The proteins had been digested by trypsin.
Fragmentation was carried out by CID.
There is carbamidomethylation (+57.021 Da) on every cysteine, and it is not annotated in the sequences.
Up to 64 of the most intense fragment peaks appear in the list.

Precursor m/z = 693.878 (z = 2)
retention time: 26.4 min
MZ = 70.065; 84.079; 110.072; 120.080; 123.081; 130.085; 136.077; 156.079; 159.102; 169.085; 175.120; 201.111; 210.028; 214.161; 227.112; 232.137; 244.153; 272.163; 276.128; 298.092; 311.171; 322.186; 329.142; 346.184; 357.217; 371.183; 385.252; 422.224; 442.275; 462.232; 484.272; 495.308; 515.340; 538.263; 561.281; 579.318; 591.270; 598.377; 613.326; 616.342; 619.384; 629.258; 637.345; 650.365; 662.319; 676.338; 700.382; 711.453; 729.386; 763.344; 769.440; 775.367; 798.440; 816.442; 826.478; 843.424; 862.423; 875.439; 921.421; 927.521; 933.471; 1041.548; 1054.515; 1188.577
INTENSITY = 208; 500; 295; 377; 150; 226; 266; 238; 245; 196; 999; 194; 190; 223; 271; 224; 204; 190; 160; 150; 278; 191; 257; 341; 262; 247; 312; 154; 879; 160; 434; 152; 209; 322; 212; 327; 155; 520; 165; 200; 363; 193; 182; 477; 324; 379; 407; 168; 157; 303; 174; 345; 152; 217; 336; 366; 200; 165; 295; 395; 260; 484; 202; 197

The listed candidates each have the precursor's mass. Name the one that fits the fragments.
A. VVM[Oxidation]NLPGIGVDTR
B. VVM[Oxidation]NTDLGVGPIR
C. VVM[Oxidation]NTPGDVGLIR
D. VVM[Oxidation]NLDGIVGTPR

VVM[Oxidation]NTDLGVGPIR, candidate B. Matching the b and y ions to the spectrum gives 3 for A, 9 for B, 5 for C and 3 for D.

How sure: 0.99
Peak assignments:
- y(1), 175.120
- y(3), 385.252
- y(4), 442.275
- y(6), 598.377
- y(7), 711.453
- y(8), 826.478
- y(9), 927.521
- b(3), 346.184
- b(5), 561.281
- internal GVGP, 311.171
- P immonium, 70.065